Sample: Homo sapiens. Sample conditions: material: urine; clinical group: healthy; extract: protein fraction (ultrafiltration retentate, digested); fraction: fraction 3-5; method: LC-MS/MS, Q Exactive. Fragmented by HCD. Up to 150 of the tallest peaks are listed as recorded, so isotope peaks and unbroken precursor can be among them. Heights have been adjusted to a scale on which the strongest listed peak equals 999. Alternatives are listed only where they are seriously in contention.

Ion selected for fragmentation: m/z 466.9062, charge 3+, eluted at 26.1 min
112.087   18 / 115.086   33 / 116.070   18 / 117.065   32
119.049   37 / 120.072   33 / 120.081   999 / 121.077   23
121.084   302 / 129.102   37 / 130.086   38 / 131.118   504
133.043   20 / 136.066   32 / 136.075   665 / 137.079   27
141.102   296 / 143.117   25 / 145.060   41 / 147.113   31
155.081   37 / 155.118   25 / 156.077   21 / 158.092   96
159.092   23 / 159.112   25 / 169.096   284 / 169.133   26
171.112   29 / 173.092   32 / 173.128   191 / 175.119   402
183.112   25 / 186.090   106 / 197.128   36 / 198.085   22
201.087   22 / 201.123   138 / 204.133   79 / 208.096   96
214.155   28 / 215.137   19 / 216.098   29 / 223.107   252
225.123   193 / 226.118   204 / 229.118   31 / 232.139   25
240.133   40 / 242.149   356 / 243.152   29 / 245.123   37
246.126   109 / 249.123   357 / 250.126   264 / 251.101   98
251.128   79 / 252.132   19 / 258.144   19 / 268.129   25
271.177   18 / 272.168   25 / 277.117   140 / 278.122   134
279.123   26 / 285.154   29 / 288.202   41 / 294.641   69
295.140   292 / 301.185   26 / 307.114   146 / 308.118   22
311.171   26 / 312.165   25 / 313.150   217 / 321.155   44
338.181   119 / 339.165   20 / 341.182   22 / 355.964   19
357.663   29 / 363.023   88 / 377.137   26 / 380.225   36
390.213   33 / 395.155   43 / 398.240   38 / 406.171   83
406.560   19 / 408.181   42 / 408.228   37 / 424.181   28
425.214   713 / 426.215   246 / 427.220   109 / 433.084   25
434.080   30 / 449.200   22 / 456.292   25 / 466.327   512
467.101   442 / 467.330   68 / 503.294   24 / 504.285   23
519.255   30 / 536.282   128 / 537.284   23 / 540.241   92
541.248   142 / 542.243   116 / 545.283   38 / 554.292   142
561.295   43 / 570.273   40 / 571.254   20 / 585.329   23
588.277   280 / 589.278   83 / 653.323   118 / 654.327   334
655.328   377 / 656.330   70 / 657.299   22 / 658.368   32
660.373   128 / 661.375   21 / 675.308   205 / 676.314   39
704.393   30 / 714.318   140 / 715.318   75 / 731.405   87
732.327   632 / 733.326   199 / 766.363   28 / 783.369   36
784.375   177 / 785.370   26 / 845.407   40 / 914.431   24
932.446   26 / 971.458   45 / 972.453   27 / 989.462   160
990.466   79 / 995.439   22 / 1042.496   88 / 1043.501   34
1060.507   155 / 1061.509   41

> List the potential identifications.
#1 LQPAGSLGSYSYR | firm

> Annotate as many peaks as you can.
* 425.214 = y_3
* 136.075 = Y immonium
* 732.327 = y_6
* 175.119 = y_1
* 242.149 = b_2
* 588.277 = y_4
* 426.215 = y_3 M+1
* 313.150 = int. PAGS
* 675.308 = y_5
* 226.118 = int. PAG
* 733.326 = y_6 M+1
* 225.123 = b_2-NH3
* 989.462 = y_9
* 1060.507 = y_10
* 554.292 = b_6
* 714.318 = y_6-H2O
* 536.282 = b_6-H2O
* 338.181 = y_2
* 427.220 = y_3 M+2
* 158.092 = y_1-NH3
* 1042.496 = y_10-H2O
* 589.278 = y_4 M+1
* 990.466 = y_9 M+1
* 715.318 = y_6-H2O M+1
* 294.641 = y_4^2+
* 971.458 = y_9-H2O
* 321.155 = y_2-NH3
* 395.155 = int. GSYS
* 1061.509 = y_10 M+1
* 845.407 = y_7
* 240.133 = int. GSL-H2O
* 676.314 = y_5 M+1
* 1043.501 = y_10-H2O M+1
* 357.663 = y_6-H2O^2+
* 216.098 = int. AGS
* 243.152 = b_2 M+1
* 214.155 = a_2
* 972.453 = y_9-H2O M+1
* 137.079 = Y immonium M+1
* 932.446 = y_8
* 914.431 = y_8-H2O
* 537.284 = b_6-H2O M+1
* 657.299 = y_5-H2O
* 198.085 = int. AGS-H2O
* 571.254 = y_4-NH3
* 258.144 = int. GSL
* 112.087 = R-NH3 immonium

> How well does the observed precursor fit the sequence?
Compared with the calculated m/z (466.9053), the error amounts to +2.0 ppm.

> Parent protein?
Prostaglandin-H2 D-isomerase (PTGDS, P41222), residues 96 to 108.

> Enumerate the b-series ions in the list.
b2 and b6.

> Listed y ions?
y1, y2, y3, y4, y5, y6, y7, y8, y9 and y10.